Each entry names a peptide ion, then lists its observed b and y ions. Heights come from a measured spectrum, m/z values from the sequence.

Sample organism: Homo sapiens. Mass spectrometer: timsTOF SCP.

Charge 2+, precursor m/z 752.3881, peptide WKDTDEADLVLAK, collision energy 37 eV
315.182	100 [b2],
543.386	72 [y5],
1173.542	64 [b10],
646.283	55 [b5],
430.208	50 [b3],
430.302	50 [y4],
658.413	50 [y6],
331.234	42 [y3],
961.390	40 [b8],
973.520	40 [y9],
729.451	39 [y7],
531.256	37 [b4],
1286.626	36 [b11],
1074.474	32 [b9],
1074.568	28 [y10],
858.493	27 [y8],
1189.595	20 [y11]

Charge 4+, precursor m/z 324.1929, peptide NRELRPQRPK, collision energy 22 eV
335.193	100 [b5(2+)],
512.307	95 [y8(2+)],
271.151	90 [b2],
447.749	84 [b7(2+)],
400.194	72 [b3],
625.378	72 [y5],
528.325	49 [y4],
513.278	45 [b4],
391.243	44 [y6(2+)],
590.357	7 [y9(2+)]

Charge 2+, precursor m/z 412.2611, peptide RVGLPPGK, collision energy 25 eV
426.282	100 [b4],
398.240	69 [y4],
301.187	26 [y3],
204.134	21 [y2],
568.345	21 [y6],
677.409	17 [b7],
313.198	14 [b3],
523.335	11 [b5],
667.414	5 [y7]

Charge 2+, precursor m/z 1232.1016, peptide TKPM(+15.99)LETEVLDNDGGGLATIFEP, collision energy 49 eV
677.350	100 [y6],
587.322	80 [b5],
606.313	79 [y5],
392.182	78 [y3],
961.499	73 [y10],
1045.523	52 [b9]

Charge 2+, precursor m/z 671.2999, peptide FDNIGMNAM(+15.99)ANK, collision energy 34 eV
852.370	100 [y8],
263.103	79 [b2],
547.251	69 [b5],
965.454	64 [y9],
678.292	63 [b6],
479.228	60 [y4],
377.146	58 [b3],
490.230	58 [b4],
550.265	57 [y5],
795.349	53 [y7],
664.308	50 [y6],
1079.497	34 [y10]

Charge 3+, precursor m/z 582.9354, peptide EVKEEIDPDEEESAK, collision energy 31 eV
305.182	100 [y3],
452.698	69 [y8(2+)],
904.389	50 [y8],
422.208	47 [b7(2+)],
563.267	42 [y5],
615.298	41 [b5],
759.844	36 [y13(2+)],
486.256	34 [b4],
692.310	29 [y6],
843.409	28 [b7],
807.337	25 [y7],
528.248	21 [b9(2+)],
434.225	19 [y4],
1132.500	19 [y10],
1019.416	14 [y9],
728.383	11 [b6],
809.378	3 [y14(2+)]

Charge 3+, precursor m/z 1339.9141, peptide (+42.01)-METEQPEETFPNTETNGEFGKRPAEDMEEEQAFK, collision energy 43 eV
882.915	100 [y15(2+)],
294.181	95 [y2],
365.218	89 [y3],
1049.481	81 [y18(2+)],
661.250	76 [b5],
533.191	53 [b4],
174.058	9 [b1]

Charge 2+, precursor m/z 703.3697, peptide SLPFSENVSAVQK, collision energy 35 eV
275.171	100 [y2],
445.277	86 [y4],
374.240	77 [y3],
532.309	72 [y5],
874.463	57 [y8],
445.245	53 [b4],
745.420	53 [y7],
1108.563	46 [y10],
661.319	39 [b6],
532.277	38 [b5],
961.495	34 [y9],
631.377	28 [y6],
961.463	27 [b9],
775.362	22 [b7],
874.430	20 [b8],
1205.616	20 [y11],
1032.500	11 [b10]

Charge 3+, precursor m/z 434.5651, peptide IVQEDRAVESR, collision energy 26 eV
545.268	100 [y9(2+)],
594.802	65 [y10(2+)],
391.194	27 [y3],
481.239	21 [y8(2+)],
416.717	21 [y7(2+)],
262.151	19 [y2],
359.204	19 [y6(2+)],
561.299	18 [y5],
456.251	17 [b8(2+)],
341.218	10 [b3],
490.262	10 [y4]

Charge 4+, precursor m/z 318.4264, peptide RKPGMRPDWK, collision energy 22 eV
285.203	100 [b2],
412.240	84 [b7(2+)],
416.710	75 [y6(2+)],
545.272	55 [y4],
351.190	50 [y5(2+)],
445.221	48 [y7(2+)],
889.435	47 [y7],
439.278	45 [b4],
448.219	44 [y3],
333.192	41 [y2],
469.753	41 [b8(2+)],
701.373	39 [y5],
382.256	33 [b3],
570.318	23 [b5],
493.747	18 [y8(2+)]

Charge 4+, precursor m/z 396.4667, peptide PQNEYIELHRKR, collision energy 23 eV
419.754	100 [y6(2+)],
476.296	92 [y7(2+)],
355.233	85 [y5(2+)],
469.204	80 [b4],
340.162	70 [b3],
632.267	58 [b5],
557.828	53 [y8(2+)],
459.315	51 [y3]

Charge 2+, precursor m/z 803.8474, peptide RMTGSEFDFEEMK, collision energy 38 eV
288.149	100 [b2],
278.153	87 [y2],
407.196	72 [y3],
1071.456	64 [b9],
924.388	62 [b8],
683.307	58 [y5],
533.250	57 [b5],
662.293	45 [b6],
1200.499	44 [b10],
536.238	43 [y4],
1329.542	35 [b11]

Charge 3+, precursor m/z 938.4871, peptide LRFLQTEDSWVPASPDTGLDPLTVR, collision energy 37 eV
972.479	100 [b17(2+)],
864.441	98 [b15(2+)],
769.415	83 [y15(2+)],
635.836	78 [y12(2+)],
638.820	67 [b10(2+)],
688.354	66 [b11(2+)],
658.404	57 [b5],
719.880	49 [y14(2+)],
1183.632	34 [y11],
870.504	21 [y8],
1270.637	8 [b23(2+)]

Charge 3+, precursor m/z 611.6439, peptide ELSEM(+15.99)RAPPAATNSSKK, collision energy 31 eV
563.315	100 [y5],
795.899	82 [y15(2+)],
806.437	70 [y8],
687.862	67 [y13(2+)],
500.775	59 [y10(2+)],
833.382	57 [b7],
1098.525	43 [b10],
614.344	16 [y12(2+)]